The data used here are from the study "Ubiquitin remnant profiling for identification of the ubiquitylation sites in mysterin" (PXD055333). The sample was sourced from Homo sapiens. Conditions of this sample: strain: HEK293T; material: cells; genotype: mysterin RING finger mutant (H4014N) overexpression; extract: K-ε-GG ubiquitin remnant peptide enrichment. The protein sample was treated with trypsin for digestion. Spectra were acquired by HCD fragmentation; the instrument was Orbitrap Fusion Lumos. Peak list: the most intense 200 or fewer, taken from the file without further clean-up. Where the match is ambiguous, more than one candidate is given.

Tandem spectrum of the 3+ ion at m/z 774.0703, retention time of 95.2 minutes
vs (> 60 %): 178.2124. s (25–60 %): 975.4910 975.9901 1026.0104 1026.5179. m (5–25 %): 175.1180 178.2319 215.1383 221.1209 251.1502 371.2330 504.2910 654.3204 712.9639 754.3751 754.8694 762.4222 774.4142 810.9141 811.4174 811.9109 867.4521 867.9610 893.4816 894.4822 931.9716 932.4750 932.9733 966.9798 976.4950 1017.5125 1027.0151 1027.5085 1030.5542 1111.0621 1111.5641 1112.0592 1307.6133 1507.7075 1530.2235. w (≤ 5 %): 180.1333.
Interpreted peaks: 1026.5179 is y16²⁺+i; 1026.0104 is y16²⁺; 975.4910 is y15²⁺; 975.9901 is y15²⁺+i; 1027.0151 is y16²⁺+2i; 810.9141 is y12²⁺; 976.4950 is y15²⁺+2i; 811.4174 is y12²⁺+i; 867.4521 is y13²⁺; 932.4750 is y14²⁺+i; 931.9716 is y14²⁺; 867.9610 is y13²⁺+i; 932.9733 is y14²⁺+2i; 1111.0621 is y18²⁺; 1112.0592 is y18²⁺+2i; 893.4816 is y6; 1507.7075 is y11; 966.9798 is y15-NH3²⁺; 1111.5641 is y18²⁺+i; 1030.5542 is y7; 754.3751 is y11²⁺; 504.2910 is y3; 1027.5085 is y16²⁺+3i; 371.2330 is b4; 1017.5125 is y16-NH3²⁺; 175.1180 is y1; 894.4822 is y6+i; 215.1383 is int(LT)
Suggested sequence: VGLTSEILNSFEHEFLSK[+114.0429]R
ID confidence: 99%
Other contenders: none found
Modifications: a diglycine remnant of ubiquitin on K18
Chemical formula: C103H162N28O33
Theoretical neutral mass: 2319.1859 Da
Bonds covered: 11 of 18
Protein match: DNA polymerase alpha subunit B (POLA2, Q14181)
Protein's organism: Homo sapiens